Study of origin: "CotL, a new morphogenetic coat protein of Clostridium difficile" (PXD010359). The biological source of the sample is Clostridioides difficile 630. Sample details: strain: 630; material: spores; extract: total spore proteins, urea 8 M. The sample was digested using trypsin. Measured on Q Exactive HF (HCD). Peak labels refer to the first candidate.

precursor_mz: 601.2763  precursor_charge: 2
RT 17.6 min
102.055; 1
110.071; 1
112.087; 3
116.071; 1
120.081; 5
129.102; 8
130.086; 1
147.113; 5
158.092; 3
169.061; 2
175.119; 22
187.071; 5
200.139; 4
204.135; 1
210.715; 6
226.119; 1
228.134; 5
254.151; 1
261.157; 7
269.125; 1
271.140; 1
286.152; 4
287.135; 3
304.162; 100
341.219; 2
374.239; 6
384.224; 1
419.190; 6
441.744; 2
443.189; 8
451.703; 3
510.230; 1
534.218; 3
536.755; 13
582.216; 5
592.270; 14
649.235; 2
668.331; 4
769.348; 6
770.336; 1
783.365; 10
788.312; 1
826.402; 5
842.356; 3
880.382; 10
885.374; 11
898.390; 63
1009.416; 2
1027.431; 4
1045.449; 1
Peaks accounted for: 175.12 (y1 +R) | 304.16 (y2 +E) | 419.19 (y3 +D) | 534.22 (y4 +N(+0.98)) | 649.24 (y5 +D) | 451.70 (y7++ +PR) | 536.76 (y9++ +GI) | 187.07 (b2 +EG) | 668.33 (b6) | 783.37 (b7 +N(+0.98)) | 898.39 (b8 +D) | 1027.43 (b9 +E) | 158.09 (y1-NH3) | 286.15 (y2-H2O) | 287.14 (y2-NH3) | 788.31 (y6-NH3) | 885.37 (y7-NH3) | 443.19 (y7-NH3++) | 169.06 (b2-H2O) | 880.38 (b8-H2O) | 1009.42 (b9-H2O) | 102.06 (a1) | 592.27 (p-H2O++) | 112.09 (imm. R-NH3)
Proposed sequence: EGIPRDN(+0.98)DER
Est. probability: 99%
Other contenders: nothing close
PTMs: deamidation on N7; Formula: C47H76N16O21; Calculated monoisotopic mass: 1200.5371 Da; Cleavages seen: 8 of 9; Source protein: Bifunctional carbon monoxide dehydrogenase/acetyl-CoA synthase, methyltransferase subunit (CD630_07270, Q189S6); Location: 131-140